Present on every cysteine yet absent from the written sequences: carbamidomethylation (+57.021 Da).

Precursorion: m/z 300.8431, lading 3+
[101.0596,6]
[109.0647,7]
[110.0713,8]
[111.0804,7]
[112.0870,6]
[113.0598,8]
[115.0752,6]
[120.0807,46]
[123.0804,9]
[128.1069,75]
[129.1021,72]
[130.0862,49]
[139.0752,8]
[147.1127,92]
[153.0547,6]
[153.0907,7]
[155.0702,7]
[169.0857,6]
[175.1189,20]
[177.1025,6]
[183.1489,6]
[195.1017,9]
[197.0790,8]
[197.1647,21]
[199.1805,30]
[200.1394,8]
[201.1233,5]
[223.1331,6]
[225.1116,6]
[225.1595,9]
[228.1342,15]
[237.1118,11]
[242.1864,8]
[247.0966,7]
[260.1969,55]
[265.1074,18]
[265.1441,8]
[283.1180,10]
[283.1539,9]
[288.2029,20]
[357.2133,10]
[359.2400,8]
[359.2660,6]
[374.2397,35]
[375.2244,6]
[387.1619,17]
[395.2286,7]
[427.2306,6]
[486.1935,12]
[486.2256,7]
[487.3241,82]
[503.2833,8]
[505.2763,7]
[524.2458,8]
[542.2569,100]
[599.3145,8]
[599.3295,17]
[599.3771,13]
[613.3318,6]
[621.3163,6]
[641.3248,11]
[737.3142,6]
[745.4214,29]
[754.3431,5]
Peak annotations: {"112.0870": "imm. R-NH3", "128.1069": "a_1", "129.1021": "y_1-H2O", "130.0862": "y_1-NH3", "147.1127": "y_1", "242.1864": "y_2-H2O", "260.1969": "y_2", "359.2660": "y_3", "387.1619": "int RDD", "427.2306": "b_3", "524.2458": "b_4-H2O", "542.2569": "b_4", "613.3318": "a_5", "641.3248": "b_5", "745.4214": "y_6"}
Sequences that fit:
1. (ac)-LRDDVLK 85%
PTMs: acetylation on the N-terminus
Chemical formula: C39H69N11O13
Theoretical neutral mass: 899.5076 Da
Mass error: -0.2 ppm
Share of listed intensity explained: 47%
Backbone bonds with an ion: 5 of 6
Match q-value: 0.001
Order not fixed by the main ion series: R2-D3

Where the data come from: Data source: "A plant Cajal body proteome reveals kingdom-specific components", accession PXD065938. Taxonomy: Nicotiana benthamiana. Sample conditions: material: leaf nuclear fractions and isolated Cajal bodies; extract: fluorescence-activated sorted nuclei and particles, crosslink reversed; method: label-free, Orbitrap Exploris 480, top20 HCD; pooled peak list. Protein digestion was performed with trypsin. Peaks come from MaxQuant's processed lists, in which most multiply charged fragments are given as 1+.